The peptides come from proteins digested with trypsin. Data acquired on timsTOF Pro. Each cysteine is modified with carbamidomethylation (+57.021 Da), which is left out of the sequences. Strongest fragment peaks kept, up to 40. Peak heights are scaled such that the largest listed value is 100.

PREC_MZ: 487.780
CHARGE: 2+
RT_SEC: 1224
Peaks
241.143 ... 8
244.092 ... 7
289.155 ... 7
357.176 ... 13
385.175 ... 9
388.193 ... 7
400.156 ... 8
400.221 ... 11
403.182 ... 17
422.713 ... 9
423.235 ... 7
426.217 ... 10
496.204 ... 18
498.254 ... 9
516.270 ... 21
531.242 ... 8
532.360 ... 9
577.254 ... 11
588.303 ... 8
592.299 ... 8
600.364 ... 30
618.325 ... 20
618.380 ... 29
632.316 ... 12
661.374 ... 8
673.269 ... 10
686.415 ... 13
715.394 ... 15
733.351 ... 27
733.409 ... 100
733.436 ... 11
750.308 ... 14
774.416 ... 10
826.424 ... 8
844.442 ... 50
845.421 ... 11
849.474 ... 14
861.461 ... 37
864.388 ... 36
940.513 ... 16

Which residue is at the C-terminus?
K = lysine.

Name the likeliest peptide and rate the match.
- LQDSSLIAK: confident

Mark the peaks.
y6 (618.38), y7 (733.41), y8 (861.46), b3 (357.18), b5 (531.24), y6-H2O (600.36), y7-H2O (715.39), y8-NH3 (844.44), int QD (244.09), int DSSL (403.18)

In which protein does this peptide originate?
Transcriptional regulator, LysR family (BruAb2_0097, Q579Y6), residues 148 to 156.

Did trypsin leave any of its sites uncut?
Zero missed sites.